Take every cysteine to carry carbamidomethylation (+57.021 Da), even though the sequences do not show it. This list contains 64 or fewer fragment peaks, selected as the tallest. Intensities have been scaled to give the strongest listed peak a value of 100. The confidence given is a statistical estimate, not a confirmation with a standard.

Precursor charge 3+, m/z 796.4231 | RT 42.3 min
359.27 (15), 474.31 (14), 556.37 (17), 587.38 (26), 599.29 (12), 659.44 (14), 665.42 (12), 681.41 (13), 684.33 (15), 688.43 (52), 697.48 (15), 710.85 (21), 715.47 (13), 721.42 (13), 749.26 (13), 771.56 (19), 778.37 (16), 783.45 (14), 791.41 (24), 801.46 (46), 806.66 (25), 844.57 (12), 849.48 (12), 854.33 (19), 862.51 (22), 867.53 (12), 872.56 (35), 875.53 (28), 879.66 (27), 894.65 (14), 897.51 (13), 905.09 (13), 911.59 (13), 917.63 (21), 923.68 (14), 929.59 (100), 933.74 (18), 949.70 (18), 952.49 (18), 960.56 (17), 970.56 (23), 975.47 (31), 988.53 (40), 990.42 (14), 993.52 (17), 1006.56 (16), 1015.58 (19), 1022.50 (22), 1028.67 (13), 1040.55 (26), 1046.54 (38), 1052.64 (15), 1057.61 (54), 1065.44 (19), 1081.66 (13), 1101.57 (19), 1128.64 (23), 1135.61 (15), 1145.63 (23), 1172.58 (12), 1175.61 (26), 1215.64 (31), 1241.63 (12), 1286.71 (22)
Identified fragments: y3 +AIR at 359.27 | y4 +D at 474.31 | y5 +L at 587.38 | y6 +T at 688.43 | y7 +L at 801.46 | y8 +A at 872.56 | y9 +G at 929.59 | y10 +Q at 1057.61 | y11 +A at 1128.64 | y12 +S at 1215.64 | y13 +A at 1286.71 | b9 at 875.53 | b10 +I at 988.53 | b11 +I at 1101.57 | b12 +A at 1172.58 | y9-H2O at 911.59 | b13-H2O at 1241.63
Interpretation: LSSTWGAGDIIASAQGALTLDAIR
Assignment confidence: secure
Could also be: none in contention
Modifications: none; Formula: C104H171N29O35; Calculated monoisotopic mass: 2386.2492 Da; Precursor error: -0.7 ppm; Share of listed intensity explained: 39%; Bonds covered: 13 of 23; Neutral mass: 2386.247 Da; Order not shown by the fragments: L1-D9, A22-R24

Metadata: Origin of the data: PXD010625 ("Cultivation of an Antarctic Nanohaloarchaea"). Sample details: run type: fraction series; organism: Candidatus Nanohaloarchaeum antarcticus with Halorubrum lacusprofundi (enrichment co-culture); material: cells (whole cell protein extract); extract: SDS-PAGE gel slice, in-gel trypsin digest; fraction: gel slice below 52 kDa. Cleaved with trypsin. Measurements were performed with Orbitrap Fusion Lumos as the instrument. Expect fragment mass errors of up to 0.5 m/z.